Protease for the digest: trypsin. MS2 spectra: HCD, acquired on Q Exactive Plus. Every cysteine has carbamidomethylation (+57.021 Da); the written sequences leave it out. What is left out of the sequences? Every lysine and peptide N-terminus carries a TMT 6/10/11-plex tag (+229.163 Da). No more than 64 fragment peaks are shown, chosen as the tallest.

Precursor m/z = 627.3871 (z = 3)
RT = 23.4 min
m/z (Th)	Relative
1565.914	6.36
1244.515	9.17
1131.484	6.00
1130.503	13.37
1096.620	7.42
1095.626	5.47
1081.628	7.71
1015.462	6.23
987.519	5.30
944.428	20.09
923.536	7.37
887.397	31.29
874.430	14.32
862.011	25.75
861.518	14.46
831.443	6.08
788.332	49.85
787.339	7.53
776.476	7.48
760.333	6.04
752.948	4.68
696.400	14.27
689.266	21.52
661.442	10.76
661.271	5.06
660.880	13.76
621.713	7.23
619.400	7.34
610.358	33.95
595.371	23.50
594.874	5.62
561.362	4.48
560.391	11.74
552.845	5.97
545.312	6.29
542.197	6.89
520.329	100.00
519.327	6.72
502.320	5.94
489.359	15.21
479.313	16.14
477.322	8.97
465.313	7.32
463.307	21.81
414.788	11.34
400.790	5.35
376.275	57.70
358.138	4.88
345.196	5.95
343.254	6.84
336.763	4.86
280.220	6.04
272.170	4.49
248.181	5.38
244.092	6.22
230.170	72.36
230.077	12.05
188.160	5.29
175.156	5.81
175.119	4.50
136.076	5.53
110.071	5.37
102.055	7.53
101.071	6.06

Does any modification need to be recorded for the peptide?
No, none.

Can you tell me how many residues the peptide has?
The peptide is 10 residues long.

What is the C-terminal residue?
K, lysine.

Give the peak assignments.
  376.275 y1
  489.359 y2
  560.391 y3
  661.442 y4
  776.476 y5
  923.536 y6
  414.788 b3²⁺
  479.313 b4²⁺
  552.845 b5²⁺
  610.358 b6²⁺
  660.880 b7²⁺
  696.400 b8²⁺
  752.948 b9²⁺
  621.713 p-NH3³⁺
  101.071 imm(Q)
  102.055 imm(E)
  230.170 cleaved tag

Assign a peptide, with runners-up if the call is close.
- KLQEFDTALK (99%)

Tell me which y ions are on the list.
y1, y2, y3, y4, y5 and y6.

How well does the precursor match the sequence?
The error is +0.4 ppm relative to the theoretical m/z of 627.3869.

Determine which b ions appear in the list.
b3, b4, b5, b6, b7, b8 and b9.